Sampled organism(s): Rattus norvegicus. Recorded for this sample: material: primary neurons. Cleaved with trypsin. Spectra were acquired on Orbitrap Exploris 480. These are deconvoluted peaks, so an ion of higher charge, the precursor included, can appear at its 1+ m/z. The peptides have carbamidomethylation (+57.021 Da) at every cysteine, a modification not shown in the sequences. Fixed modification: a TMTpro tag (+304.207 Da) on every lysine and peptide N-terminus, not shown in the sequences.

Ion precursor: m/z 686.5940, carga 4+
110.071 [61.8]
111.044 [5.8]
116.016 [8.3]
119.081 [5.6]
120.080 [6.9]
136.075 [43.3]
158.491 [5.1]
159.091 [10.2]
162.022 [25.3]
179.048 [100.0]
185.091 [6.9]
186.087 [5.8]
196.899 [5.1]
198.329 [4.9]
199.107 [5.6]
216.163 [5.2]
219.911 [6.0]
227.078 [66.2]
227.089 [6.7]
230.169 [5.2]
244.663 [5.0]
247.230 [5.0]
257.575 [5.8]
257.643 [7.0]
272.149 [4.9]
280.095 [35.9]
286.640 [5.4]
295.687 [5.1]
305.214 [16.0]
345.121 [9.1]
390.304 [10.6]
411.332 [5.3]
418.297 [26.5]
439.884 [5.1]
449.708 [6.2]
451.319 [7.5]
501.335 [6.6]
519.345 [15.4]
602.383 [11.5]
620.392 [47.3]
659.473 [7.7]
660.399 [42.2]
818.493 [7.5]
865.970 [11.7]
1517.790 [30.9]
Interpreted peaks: y1 (179.048), y2 (280.095), b1 (418.297), b2 (519.345), b3 (620.392), b5 (818.493), b11 (1517.790), b2-18 (501.335), b3-18 (602.383), a1 (390.304), int TP (199.107), immonium H (110.071), immonium Y (136.075), cleaved tag (305.214)
Sequence: LTTPTYGDLNHLVSATMSGVTTC
Confidence: fairly high, 90%
Modifications: only the fixed ones | Elemental formula: C111[13C]7H192N28[15N]2O40S2 | Theoretical neutral mass: 2742.3529 Da | Error: -2.2 ppm | Share of listed intensity explained: 57% | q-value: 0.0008 | Precursor neutral mass: 2742.347 Da | Peptide ends: one end was not made by the enzyme | Residues whose order the peaks leave open: P4-T5, Y6-H11, L12-T21